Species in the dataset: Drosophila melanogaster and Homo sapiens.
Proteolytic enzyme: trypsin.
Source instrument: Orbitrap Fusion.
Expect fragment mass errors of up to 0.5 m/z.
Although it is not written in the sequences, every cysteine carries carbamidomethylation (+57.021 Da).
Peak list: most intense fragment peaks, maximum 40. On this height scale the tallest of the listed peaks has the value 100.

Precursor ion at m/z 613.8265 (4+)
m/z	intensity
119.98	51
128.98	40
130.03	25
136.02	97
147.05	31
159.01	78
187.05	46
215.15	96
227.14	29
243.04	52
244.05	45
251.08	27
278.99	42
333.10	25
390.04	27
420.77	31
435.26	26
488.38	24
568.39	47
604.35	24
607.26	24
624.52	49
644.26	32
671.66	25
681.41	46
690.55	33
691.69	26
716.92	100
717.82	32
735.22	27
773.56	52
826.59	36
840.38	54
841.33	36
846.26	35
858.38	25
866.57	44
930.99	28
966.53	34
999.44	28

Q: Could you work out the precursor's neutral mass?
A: Multiplying (m/z − 1.00728) by 4 gives a neutral mass of 2451.277 Da.

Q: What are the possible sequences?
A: LEYDAEWLAILHSTNHLISVK
Confidence: 99%

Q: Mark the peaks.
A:
- y1, 147.05
- y3, 333.10
- y10++, 568.39
- y12++, 681.41
- y13++, 716.92
- y14++, 773.56
- y15++, 866.57
- y16++, 930.99
- y17++, 966.53
- b2, 243.04
- a2, 215.15
- imm Y, 136.02
- imm W, 159.01

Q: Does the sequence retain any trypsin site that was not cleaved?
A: Missed sites: 0.

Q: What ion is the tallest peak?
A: It is y13++ at m/z 716.92: the last 13 residues (AILHSTNHLISVK), charge 2+.

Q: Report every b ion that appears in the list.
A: b2.